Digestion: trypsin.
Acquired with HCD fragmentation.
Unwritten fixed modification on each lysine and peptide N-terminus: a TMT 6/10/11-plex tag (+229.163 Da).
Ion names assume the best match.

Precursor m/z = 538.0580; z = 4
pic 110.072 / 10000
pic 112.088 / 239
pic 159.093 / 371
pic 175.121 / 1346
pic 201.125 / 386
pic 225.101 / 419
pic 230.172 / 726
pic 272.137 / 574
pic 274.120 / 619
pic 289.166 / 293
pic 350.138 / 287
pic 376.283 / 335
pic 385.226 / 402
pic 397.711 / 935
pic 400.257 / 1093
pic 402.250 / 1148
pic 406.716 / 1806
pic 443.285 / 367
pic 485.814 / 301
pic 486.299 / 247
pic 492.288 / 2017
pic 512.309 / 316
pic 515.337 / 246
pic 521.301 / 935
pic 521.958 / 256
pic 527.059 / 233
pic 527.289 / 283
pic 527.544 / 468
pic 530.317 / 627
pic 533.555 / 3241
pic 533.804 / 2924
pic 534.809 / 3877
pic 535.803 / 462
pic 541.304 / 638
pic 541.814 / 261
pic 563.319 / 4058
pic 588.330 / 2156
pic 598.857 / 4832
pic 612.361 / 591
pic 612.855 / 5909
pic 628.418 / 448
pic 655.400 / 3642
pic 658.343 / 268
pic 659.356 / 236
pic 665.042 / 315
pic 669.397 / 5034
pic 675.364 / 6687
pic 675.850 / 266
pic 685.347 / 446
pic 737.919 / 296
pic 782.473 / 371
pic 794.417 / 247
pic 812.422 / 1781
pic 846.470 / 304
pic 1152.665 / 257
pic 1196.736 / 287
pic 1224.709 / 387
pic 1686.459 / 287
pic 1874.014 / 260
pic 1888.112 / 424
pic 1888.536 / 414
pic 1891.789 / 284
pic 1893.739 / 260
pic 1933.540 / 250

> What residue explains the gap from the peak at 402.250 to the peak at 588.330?
A difference of 186.080 is observed; it matches tryptophan (W), residue mass 186.079.

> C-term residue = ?
Arginine (R).

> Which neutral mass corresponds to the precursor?
2148.203 Da, which is the difference m/z − 1.00728 multiplied by 4.

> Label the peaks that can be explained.
175.121 y1, 289.166 y2, 402.250 y3, 588.330 y4, 675.364 y5, 812.422 y6, 406.716 y6²⁺, 541.304 y9²⁺, 675.850 y12²⁺, 443.285 b3, 530.317 b4, 400.257 b6²⁺, 534.809 b9²⁺, 563.319 b10²⁺, 1224.709 b11, 612.855 b11²⁺, 669.397 b12²⁺, 492.288 b13³⁺, 521.301 b14³⁺, 272.137 y2-NH3, 385.226 y3-NH3, 658.343 y5-NH3, 794.417 y6-H2O, 397.711 y6-H2O²⁺, 512.309 b4-H2O, 782.473 b6-NH3, 533.555 parent-H2O⁴⁺, 533.804 parent-NH3⁴⁺, 201.125 int SL, 225.101 int HS, 274.120 int SW, 110.072 immonium H, 112.088 immonium R-NH3, 159.093 immonium W, 230.172 whole tag

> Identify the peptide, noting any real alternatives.
GGVSLRPGDGVIHSWLNR 0.99

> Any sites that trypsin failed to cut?
Missed sites: 0.

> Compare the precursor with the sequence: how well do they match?
Calc. m/z 538.0512, error +12.7 ppm.

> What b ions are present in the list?
b3, b4, b6, b9, b10, b11, b12, b13 and b14.

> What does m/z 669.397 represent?
m/z 669.397 is labelled b12²⁺, which refers to the first 12 residues (GGVSLRPGDGVI), charge 2+.